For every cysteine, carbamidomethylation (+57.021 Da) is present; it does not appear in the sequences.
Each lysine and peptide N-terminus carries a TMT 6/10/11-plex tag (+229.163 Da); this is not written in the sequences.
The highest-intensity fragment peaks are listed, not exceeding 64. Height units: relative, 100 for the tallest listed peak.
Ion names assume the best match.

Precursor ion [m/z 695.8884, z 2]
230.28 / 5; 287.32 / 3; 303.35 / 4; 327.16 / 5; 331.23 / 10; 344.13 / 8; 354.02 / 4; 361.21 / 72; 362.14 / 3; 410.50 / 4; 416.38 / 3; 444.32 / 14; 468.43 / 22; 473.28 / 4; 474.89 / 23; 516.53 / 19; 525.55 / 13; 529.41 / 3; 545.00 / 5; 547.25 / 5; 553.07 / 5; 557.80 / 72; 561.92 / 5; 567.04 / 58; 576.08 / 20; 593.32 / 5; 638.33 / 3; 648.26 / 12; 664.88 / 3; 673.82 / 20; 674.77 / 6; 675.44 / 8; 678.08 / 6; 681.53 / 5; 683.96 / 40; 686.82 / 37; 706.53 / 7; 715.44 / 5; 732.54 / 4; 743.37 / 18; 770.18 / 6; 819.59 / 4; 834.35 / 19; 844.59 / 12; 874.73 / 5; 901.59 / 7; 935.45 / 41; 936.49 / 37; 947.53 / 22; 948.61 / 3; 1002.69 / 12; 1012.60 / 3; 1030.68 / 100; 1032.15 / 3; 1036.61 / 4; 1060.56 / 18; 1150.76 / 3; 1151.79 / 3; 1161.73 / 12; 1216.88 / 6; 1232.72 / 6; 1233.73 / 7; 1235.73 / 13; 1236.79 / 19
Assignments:
| m/z | ion |
|---|---|
| 303.35 | a1 |
| 331.23 | b1 |
| 344.13 | y2-NH3 |
| 361.21 | y2 |
| 362.14 | y2 isotope |
| 416.38 | a2 |
| 444.32 | b2 |
| 473.28 | y3-NH3 |
| 547.25 | y4 |
| 648.26 | y5 |
| 686.82 | precursor-H2O^2+ |
| 715.44 | a4 |
| 743.37 | b4 |
| 834.35 | y6 |
| 844.59 | b5 |
| 901.59 | b6 |
| 947.53 | y7 |
| 948.61 | y7 isotope |
| 1002.69 | a7 |
| 1012.60 | b7-H2O |
| 1030.68 | b7 |
| 1060.56 | y8 |
Possible identities: {"TILWTGEWR": "99%"}
Chemical formula: C63[13C]4H100N15[15N]O16
Cleavages seen: 7 of 8
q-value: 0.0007
Observed mass: 1389.762 Da
Stretches of unproven order: W8-R9

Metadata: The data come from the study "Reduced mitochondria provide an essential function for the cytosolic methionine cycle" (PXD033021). The sample material stems from Paratrimastix pyriformis. The protease here was trypsin. The spectra come from Orbitrap Fusion, and fragmentation was by CID. Fragment tolerance: 0.5 m/z.